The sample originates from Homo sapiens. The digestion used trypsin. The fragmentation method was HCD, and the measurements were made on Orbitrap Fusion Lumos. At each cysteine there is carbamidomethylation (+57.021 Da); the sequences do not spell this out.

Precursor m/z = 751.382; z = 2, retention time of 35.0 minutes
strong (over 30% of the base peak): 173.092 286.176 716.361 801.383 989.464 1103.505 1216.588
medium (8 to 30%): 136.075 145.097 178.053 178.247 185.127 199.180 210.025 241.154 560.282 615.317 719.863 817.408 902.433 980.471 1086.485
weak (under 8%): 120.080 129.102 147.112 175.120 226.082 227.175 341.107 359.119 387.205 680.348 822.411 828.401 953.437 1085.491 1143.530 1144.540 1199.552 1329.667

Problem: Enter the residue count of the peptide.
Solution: Its length is 14 residues.

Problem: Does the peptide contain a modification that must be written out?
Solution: Yes. To report: a heavy SILAC label on R14.

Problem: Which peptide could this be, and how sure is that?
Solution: TALINSTGEEVAMR[Label:13C(6)15N(4)] [99%]

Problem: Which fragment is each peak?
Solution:
ion	m/z
a2	145.10
b2	173.09
y1	185.13
internal-LI-CO	199.18
internal-LI	227.18
b3	286.18
y3	387.21
y5	615.32
y7	801.38
y8	902.43
y9	989.46
y10-H2O	1085.49
y10-NH3	1086.49
y10	1103.51
y11-NH3	1199.55
y11	1216.59
y12	1329.67

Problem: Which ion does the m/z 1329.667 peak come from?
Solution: For m/z 1329.667, the assignment is y12: the last 12 residues (LINSTGEEVAMR), charge 1+.